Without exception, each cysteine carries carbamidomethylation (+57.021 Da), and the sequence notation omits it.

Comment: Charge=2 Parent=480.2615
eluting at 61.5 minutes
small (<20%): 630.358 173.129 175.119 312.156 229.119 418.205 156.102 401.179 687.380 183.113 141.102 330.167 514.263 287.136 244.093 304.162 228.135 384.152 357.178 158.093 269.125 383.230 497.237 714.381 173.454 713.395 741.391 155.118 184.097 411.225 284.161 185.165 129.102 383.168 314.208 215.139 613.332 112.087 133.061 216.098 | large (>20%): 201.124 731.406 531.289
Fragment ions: Imm-R-NH3 (112.09), y1-NH3 (158.09), y1 (175.12), a2 (201.12), internal-IT (215.14), internal-NE-CO (216.10), internal-LN (228.14), b2 (229.12), internal-NE (244.09), y2-NH3 (287.14), y2 (304.16), b3-H2O (312.16), internal-ITV (314.21), b3 (330.17), internal-LNE (357.18), y3-NH3 (401.18), b4-H2O (411.23), y3 (418.21), y4-NH3 (514.26), y4 (531.29), y5-NH3 (613.33), y5 (630.36), y6-H2O (713.40), y6-NH3 (714.38), y6 (731.41)
Top hit: DITVLNER (prob. 99%)
Calculated mass: 958.5084 Da
Precursor mass error: +0.1 ppm
Matched intensity: 83%
Bond coverage: 6 of 7

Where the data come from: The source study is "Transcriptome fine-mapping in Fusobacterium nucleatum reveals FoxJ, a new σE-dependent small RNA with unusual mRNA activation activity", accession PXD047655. Material from Fusobacterium nucleatum subsp. nucleatum ATCC 23726 was analysed. Sample details: strain: ATCC 23726; material: cells; genome: NZ_CP028109.1. Proteins were cut into peptides with trypsin. The instrument in this experiment was Orbitrap Fusion; ions were fragmented by HCD.